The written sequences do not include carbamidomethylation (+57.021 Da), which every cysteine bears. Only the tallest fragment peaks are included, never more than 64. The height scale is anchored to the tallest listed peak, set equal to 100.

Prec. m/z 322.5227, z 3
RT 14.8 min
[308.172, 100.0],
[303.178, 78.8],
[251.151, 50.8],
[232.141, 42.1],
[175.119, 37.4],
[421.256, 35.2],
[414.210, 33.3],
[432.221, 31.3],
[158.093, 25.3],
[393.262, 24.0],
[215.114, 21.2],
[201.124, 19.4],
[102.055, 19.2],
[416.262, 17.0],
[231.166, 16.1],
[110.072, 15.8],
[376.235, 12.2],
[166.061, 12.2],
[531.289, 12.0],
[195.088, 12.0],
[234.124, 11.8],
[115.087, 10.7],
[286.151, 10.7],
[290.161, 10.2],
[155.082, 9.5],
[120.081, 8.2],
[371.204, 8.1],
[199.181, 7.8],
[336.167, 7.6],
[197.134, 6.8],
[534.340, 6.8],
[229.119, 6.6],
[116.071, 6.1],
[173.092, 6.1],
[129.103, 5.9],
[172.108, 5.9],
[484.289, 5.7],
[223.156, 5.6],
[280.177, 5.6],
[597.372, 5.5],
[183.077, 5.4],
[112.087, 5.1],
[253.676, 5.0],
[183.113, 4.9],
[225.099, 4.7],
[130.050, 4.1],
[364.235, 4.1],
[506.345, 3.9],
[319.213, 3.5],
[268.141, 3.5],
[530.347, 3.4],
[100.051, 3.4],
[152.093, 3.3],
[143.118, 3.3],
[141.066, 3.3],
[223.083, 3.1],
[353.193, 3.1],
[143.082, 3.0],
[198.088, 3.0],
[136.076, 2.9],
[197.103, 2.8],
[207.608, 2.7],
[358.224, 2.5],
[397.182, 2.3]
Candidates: {"IHGLLEAGR": "near certain"}
Chemical formula: C42H72N14O12
Precursor mass error: +0.9 ppm
Bonds covered: 7 of 8
Species: Homo sapiens
Order not shown by the fragments: I1-H2
Ions assigned:
ion	m/z
y1	175.119
y2	232.141
y3	303.178
y3++	152.093
y4	432.221
b2	251.151
b3	308.172
b4	421.256
b5	534.340
y1-NH3	158.093
y2-NH3	215.114
y3-NH3	286.151
y4-H2O	414.210
y4-H2O++	207.608
b3-H2O	290.161
a2	223.156
a3	280.177
a4	393.262
a5	506.345
int. HG	195.088
immonium E	102.055
immonium H	110.072
immonium R-NH3	112.087

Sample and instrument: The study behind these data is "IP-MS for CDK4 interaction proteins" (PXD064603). The sample was taken from Homo sapiens. The sample: strain: HEK-293T; material: cells; genotype: Flag empty vector; treatment: anti-Flag immunoprecipitation; time: 48 h after transfection; extract: Flag M2-agarose pull-down, SDS-PAGE. For digestion, trypsin was used. MS/MS on Orbitrap Fusion Lumos, fragmentation by HCD.